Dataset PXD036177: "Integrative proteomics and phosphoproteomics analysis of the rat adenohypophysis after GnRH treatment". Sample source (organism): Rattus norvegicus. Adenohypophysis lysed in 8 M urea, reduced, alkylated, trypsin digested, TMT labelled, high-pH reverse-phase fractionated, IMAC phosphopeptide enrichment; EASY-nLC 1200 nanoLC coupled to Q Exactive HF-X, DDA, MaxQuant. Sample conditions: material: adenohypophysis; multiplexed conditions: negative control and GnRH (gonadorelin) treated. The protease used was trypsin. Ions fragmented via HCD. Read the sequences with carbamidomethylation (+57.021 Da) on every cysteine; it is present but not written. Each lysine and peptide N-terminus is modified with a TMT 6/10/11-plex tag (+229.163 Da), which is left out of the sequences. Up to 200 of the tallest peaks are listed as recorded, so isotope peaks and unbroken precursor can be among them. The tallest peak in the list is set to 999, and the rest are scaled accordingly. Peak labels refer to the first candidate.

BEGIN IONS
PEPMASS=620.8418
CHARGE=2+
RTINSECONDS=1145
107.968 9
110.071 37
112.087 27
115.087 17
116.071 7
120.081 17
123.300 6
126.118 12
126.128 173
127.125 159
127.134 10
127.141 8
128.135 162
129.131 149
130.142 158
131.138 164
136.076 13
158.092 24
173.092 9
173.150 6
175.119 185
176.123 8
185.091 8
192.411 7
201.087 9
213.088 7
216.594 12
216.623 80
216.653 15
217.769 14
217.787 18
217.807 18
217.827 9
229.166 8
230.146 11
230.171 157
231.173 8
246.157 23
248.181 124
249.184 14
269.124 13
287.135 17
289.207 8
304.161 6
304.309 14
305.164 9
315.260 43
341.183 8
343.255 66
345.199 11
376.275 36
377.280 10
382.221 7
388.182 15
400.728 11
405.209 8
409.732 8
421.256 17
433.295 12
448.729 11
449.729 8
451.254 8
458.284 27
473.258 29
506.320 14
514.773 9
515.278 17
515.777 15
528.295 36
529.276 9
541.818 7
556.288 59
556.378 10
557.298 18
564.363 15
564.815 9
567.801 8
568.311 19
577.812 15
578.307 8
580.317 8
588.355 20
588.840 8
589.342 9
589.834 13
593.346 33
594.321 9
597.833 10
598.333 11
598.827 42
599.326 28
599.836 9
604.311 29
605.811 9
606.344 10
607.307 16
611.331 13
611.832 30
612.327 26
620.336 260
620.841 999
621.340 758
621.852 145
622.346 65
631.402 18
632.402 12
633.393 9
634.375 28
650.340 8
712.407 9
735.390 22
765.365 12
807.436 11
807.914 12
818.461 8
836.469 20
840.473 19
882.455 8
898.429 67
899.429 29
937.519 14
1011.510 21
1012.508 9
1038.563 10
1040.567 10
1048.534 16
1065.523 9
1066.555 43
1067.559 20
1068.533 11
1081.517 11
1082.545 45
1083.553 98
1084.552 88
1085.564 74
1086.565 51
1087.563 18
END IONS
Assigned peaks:
p 2+: 620.84
p 2+ isotope: 621.34
y1: 175.12
reporter ion: 126.13
reporter ion: 131.14
reporter ion: 128.14
reporter ion: 127.13
reporter ion: 130.14
cleaved tag: 230.17
reporter ion: 129.13
y7: 898.43
b1: 343.26
a1: 315.26
b7: 1066.56
p-H2O 2+: 611.83
y7 isotope: 899.43
b3: 634.38
imm(R-NH3): 112.09
p-NH3 2+: 612.33
y1-NH3: 158.09
b7 isotope: 1067.56
b5: 836.47
y2-NH3: 287.14
y5: 607.31
y3-NH3: 388.18
b6: 937.52
b2: 506.32
imm(Y): 136.08
reporter ion: 126.12
reporter ion: 127.13
a7: 1038.56
b5-H2O: 818.46
cleaved tag isotope: 231.17
y1 isotope: 176.12
y3: 405.21
y2: 304.16
Assignment: IYQTTTER (0.95)
Share of listed intensity explained: 61%
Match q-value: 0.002
Taxon: Rattus norvegicus
Measured neutral mass: 1239.669 Da
Stretches of unproven order: none